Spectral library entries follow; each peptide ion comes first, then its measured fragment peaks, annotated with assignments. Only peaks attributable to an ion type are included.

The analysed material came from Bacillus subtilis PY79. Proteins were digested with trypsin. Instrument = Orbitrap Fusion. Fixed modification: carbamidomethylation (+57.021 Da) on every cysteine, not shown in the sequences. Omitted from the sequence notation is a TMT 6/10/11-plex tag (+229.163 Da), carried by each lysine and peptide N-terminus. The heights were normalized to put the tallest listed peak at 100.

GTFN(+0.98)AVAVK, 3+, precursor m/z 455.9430
mz:120.081 | rel:4 | assignment:F immonium; mz:143.118 | rel:9 | assignment:internal-AV-28; mz:171.113 | rel:3 | assignment:internal-AV; mz:230.171 | rel:20 | assignment:cleaved tag; mz:287.193 | rel:4 | assignment:b1; mz:359.250 | rel:1 | assignment:y1-17; mz:360.246 | rel:5 | assignment:a2; mz:370.230 | rel:1 | assignment:b2-18; mz:376.277 | rel:59 | assignment:y1; mz:388.240 | rel:17 | assignment:b2;
mz:475.345 | rel:41 | assignment:y2; mz:507.314 | rel:10 | assignment:a3; mz:517.299 | rel:2 | assignment:b3-18; mz:535.310 | rel:20 | assignment:b3; mz:546.383 | rel:46 | assignment:y3; mz:632.327 | rel:1 | assignment:b4-18; mz:645.452 | rel:6 | assignment:y4; mz:650.336 | rel:100 | assignment:b4; mz:693.379 | rel:17 | assignment:a5; mz:721.374 | rel:70 | assignment:b5;
mz:792.447 | rel:5 | assignment:a6; mz:820.443 | rel:8 | assignment:b6; mz:891.479 | rel:2 | assignment:b7
Estimated probability: 99%

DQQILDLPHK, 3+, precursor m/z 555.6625
mz:110.071 | rel:18 | assignment:H immonium; mz:230.171 | rel:54 | assignment:cleaved tag; mz:345.198 | rel:11 | assignment:b1; mz:376.277 | rel:100 | assignment:y1; mz:473.257 | rel:8 | assignment:b2; mz:513.336 | rel:55 | assignment:y2; mz:601.317 | rel:44 | assignment:b3; mz:610.390 | rel:54 | assignment:y3; mz:714.401 | rel:24 | assignment:b4; mz:942.513 | rel:59 | assignment:b6
Estimated probability: 99%